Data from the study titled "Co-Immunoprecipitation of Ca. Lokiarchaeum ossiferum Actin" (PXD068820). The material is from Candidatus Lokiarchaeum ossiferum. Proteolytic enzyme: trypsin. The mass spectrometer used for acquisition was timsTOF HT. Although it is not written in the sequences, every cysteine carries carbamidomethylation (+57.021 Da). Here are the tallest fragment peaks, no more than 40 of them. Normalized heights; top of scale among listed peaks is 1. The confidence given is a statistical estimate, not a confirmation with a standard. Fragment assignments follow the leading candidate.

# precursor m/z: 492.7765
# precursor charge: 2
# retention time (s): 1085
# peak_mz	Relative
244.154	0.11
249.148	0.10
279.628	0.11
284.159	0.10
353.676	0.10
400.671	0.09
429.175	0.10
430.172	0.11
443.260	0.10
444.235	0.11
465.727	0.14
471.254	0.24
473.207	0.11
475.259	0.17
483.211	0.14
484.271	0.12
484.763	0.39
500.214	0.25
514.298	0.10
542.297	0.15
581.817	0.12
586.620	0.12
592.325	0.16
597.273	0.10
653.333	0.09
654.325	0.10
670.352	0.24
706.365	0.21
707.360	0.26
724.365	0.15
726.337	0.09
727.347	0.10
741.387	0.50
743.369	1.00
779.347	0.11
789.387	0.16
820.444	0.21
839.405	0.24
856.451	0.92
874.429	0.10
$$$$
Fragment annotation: {"y7": 743.369, "y8": 856.451, "b7": 741.387, "b4": 471.254, "b6": 670.352, "b7-17": 724.365, "b5": 542.297, "NDAQ internal": 429.175, "y4": 443.260, "y5": 514.298, "y7-17": 726.337}
Top candidate: KLNDAQAPK 99%
Chemical formula: C42H73N13O14 | Calculated monoisotopic mass: 983.5400 Da | Precursor mass error: -1.6 ppm | Share of listed intensity explained: 46% | Bond coverage: 6 of 8 | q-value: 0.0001 | Protein match: Immunoglobulin G-binding protein A (spa, P38507) | Organism: Staphylococcus aureus | Neutral mass: 983.538 Da | Residues the ladder does not order: N3-D4, P8-K9